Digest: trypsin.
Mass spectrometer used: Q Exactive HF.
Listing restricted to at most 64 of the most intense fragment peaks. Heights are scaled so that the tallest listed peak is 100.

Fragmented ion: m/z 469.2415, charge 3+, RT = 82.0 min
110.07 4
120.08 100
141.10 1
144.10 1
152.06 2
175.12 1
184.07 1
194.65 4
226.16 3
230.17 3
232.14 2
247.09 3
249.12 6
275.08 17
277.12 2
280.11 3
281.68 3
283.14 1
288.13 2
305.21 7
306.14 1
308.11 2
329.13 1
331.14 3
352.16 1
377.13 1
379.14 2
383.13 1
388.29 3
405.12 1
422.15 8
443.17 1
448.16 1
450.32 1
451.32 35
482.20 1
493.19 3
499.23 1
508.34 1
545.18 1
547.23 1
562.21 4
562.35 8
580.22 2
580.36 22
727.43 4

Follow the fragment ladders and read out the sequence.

Precursor: m/z 469.2415; charge: 3+; neutral mass: 1404.703 Da.

y series, C-terminal residue first, counted from water plus a proton (19.018):
y1 451.32: +432.30 = K(+304.21)
y2 580.36: +129.04 = E
y3 727.43: +147.07 = F
Between the last y ion and the whole peptide (MH+): 678.28 = a stretch that the mass alone does not identify

Series: b; read from: N-terminus; start: a proton (1.007):
b2 275.08: +274.07 = maybe C(+57.02) + N; order not shown
b3 422.15: +147.07 = F
b4 493.19: +71.04 = A
b5 580.22: +87.03 = S

The complement of y 727.43 lies 99.07 from b 580.22: V

Putting the steps together: <274.07>FASVFEK(tmtpro). This is not a full sequence.

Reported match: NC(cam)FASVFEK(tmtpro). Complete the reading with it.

Gap 274.07 -> NC(cam) (274.074)
The whole peptide comes to 1404.703 Da, against 1404.703 measured.

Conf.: 99%
Fragment ions: {"120.08": "imm F", "451.32": "y1", "580.36": "y2", "275.08": "b2", "422.15": "b3", "562.35": "y2-18", "305.21": "cleaved tag", "249.12": "internal-FE-28", "727.43": "y3", "562.21": "b5-18", "493.19": "b4", "281.68": "y2-18^2+", "247.09": "a2", "226.16": "y1^2+", "280.11": "internal-C(cam)F-28", "379.14": "internal-C(cam)FA", "277.12": "internal-FE", "308.11": "internal-C(cam)F", "288.13": "internal-FAS-18", "580.22": "b5", "306.14": "internal-FAS", "405.12": "b3-17"}